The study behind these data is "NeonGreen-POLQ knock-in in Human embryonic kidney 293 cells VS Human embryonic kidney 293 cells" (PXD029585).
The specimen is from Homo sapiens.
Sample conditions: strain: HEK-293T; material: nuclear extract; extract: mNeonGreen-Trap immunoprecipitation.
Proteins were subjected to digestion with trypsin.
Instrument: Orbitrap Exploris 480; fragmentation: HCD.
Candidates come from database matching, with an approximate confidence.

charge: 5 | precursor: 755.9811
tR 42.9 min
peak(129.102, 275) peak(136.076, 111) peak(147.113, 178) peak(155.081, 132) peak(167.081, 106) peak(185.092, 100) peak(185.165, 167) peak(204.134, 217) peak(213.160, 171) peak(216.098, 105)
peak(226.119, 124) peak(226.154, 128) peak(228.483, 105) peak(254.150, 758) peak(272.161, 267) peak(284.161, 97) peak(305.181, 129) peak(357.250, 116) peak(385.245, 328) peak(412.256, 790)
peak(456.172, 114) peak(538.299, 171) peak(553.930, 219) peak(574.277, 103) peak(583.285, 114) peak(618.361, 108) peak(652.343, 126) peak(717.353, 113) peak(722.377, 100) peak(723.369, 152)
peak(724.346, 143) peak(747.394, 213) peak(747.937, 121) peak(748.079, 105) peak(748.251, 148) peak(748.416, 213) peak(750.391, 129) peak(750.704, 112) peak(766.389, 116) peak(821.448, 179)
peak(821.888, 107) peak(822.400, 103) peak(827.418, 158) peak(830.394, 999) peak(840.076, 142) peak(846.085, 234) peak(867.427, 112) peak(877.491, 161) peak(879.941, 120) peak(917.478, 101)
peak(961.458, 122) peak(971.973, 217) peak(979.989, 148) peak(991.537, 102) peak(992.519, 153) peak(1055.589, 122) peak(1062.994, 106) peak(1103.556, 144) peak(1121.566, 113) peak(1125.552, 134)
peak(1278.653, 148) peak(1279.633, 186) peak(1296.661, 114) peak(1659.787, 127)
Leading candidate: SVHTQVNTNTTLPKSPQPSVPEQSDNELEQAGKSK (0.90)
Calculated mass: 3774.8660 Da
Matched intensity: 37%
Cleavages seen: 13 of 34
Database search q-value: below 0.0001
Protein: N-acetyltransferase ESCO1 (ESCO1, Q5FWF5)
Species: Homo sapiens
Observed mass: 3774.869 Da
Order taken from the database: S1-V6, N9-L12, P13-Q17, P18-S19, P21-E22, Q23-S24, N26-L28, Q30-S34
What each peak is: y1 at 147.113, y6 at 618.361, y7 at 747.394, y10 at 1103.556, y13²⁺ at 717.353, y15 at 1659.787, y15²⁺ at 830.394, y15³⁺ at 553.930, y16²⁺ at 879.941, y18²⁺ at 971.973, y23³⁺ at 827.418, b6 at 652.343, b7 at 766.389, b8 at 867.427, b12 at 1296.661, b17²⁺ at 917.478, b24²⁺ at 1279.633, y1-H2O at 129.102, y15-NH3²⁺ at 821.888, b11-H2O²⁺ at 583.285, b12-H2O at 1278.653, PSV internal at 284.161, PKSPQ internal at 538.299